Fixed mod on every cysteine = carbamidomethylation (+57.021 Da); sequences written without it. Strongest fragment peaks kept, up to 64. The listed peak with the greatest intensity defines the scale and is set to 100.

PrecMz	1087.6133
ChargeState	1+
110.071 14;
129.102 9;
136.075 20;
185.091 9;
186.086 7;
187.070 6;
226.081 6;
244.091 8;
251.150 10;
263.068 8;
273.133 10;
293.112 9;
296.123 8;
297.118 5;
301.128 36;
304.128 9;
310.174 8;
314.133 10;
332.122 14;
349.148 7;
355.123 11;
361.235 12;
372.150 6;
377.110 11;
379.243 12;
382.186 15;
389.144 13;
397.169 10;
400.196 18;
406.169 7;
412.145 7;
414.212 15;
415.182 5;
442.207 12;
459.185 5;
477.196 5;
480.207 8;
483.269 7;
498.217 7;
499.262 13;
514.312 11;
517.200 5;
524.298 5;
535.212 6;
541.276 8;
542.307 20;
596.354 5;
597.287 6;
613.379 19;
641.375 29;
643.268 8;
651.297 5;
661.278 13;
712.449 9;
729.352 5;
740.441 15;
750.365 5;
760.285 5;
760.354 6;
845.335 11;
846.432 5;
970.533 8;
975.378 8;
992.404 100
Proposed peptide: KLHYVVTEV
Confidence: 99%
Lower-ranked matches: -
PTMs: none
Elemental formula: C51H82N12O14
Monoisotopic mass: 1086.6073 Da
Precursor mass error: -1.2 ppm
Matched intensity: 23%
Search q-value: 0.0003
Protein: Transformation/transcription domain-associated protein (TRRAP, Q9Y4A5)
Order taken from the database: K1-L2, T7-E8
Annotated peaks:
641.375: b5
136.075: imm. Y
542.307: b4
613.379: a5
740.441: b6
110.071: imm. H
379.243: b3
514.312: a4
712.449: a6
970.533: b8
524.298: b4-H2O
846.432: y7

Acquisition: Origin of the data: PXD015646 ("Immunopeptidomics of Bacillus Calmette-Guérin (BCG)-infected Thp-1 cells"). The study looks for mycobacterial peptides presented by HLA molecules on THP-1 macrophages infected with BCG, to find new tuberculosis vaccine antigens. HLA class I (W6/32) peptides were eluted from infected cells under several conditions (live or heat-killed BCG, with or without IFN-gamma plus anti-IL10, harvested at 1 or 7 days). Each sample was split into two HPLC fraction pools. Recorded for this sample: organism: Homo sapiens infected with Mycobacterium bovis BCG; strain: THP-1; material: macrophage-like cells (PMA-differentiated); treatment: infection with BCG-GFP; extract: HLA class I-bound peptides (W6/32 immunoprecipitation); fraction: pooled odd HPLC fractions. Enzyme field: none; sample not digested. Mass spectrometer: Orbitrap Fusion Lumos.